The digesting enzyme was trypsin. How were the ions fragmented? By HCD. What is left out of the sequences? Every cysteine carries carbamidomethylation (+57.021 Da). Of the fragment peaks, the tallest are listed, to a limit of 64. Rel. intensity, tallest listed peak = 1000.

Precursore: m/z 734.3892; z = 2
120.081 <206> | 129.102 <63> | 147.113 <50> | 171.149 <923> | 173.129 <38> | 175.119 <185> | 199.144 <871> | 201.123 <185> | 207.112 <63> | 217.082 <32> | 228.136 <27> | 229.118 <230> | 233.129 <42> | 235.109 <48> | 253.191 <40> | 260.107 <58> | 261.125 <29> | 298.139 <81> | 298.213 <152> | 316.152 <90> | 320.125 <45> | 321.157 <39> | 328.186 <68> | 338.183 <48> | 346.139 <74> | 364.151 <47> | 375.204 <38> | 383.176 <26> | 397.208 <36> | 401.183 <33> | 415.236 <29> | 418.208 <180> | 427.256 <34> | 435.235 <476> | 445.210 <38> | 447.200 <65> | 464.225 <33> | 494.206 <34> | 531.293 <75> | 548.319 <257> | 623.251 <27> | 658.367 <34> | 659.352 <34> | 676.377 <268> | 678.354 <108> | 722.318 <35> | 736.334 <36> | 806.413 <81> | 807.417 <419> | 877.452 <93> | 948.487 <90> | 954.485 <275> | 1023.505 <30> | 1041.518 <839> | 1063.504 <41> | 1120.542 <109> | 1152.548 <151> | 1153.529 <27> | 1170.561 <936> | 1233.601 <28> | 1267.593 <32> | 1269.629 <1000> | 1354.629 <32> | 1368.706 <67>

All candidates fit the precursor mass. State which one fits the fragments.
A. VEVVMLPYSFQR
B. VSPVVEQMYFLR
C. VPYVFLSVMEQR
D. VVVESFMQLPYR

Candidate D: VVVESFMQLPYR. Matched b and y ions stand at 6 for A, 2 for B, 2 for C and 14 for D.

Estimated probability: 99%
Fragment assignments:
y10: 1269.629
y9: 1170.561
a2: 171.149
b2: 199.144
y8: 1041.518
y3: 435.235
y6: 807.417
y7: 954.485
y5: 676.377
y4: 548.319
internal VE: 229.118
imm. F: 120.081
y1: 175.119
internal VE-CO: 201.123
y3-NH3: 418.208
b3: 298.213
y9-H2O: 1152.548
internal VES: 316.152
internal VES-H2O: 298.139
y4-NH3: 531.293
internal ESF-H2O: 346.139
internal VVE: 328.186
y11: 1368.706
internal SF-CO: 207.112
internal MQ: 260.107
internal SF: 235.109
y2: 338.183
internal ESF: 364.151
internal PY-CO: 233.129
y2-NH3: 321.157
internal SFMQ: 494.206
b4: 427.256
y5-NH3: 659.352
internal ES: 217.082
y8-H2O: 1023.505
internal PY: 261.125
y9-NH3: 1153.529